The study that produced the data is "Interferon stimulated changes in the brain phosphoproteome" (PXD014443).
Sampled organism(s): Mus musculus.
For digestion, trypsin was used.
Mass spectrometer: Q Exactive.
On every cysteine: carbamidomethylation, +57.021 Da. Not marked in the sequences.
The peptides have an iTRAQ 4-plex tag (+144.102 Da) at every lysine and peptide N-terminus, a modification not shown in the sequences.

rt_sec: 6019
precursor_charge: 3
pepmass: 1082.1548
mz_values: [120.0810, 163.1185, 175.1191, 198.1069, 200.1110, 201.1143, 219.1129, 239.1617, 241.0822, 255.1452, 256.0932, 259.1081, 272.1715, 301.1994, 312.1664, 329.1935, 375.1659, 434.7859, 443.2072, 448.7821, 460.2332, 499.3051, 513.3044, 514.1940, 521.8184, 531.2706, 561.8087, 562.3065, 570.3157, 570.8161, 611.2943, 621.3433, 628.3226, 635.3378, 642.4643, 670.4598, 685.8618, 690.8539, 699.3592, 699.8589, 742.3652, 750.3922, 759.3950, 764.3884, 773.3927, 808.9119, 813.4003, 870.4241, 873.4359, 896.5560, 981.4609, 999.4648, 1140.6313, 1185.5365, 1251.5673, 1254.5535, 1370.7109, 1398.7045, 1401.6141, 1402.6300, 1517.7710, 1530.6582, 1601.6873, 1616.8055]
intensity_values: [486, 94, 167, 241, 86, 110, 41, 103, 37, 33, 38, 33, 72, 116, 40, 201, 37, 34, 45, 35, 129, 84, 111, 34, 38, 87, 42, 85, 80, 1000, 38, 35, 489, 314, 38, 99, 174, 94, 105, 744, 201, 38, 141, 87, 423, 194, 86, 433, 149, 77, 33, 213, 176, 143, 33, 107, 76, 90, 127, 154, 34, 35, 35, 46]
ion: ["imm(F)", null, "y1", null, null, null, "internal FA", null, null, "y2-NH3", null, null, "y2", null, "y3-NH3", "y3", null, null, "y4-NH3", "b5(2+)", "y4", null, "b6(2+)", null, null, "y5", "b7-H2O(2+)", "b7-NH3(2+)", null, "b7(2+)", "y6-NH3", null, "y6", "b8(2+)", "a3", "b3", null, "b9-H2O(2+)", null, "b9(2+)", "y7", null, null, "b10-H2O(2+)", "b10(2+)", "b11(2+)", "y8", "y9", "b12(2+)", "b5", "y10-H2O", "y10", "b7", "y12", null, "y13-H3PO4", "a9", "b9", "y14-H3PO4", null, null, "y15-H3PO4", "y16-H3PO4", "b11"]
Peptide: RPKPEEDEEFAEFS(+79.97)GEEGANPAMGPR
Probability correct: 99%
Formula: C130[13C]6H207N36[15N]2O50PS
Theoretical neutral mass: 3243.4424 Da
Precursor mass error: +0.1 ppm
Matched intensity: 79%
Bonds covered: 20 of 25
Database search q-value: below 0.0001
Species: Mus musculus
Neutral mass: 3243.443 Da
Residues whose order the peaks leave open: R1-K3, P4-E5, F13-S14, G15-E16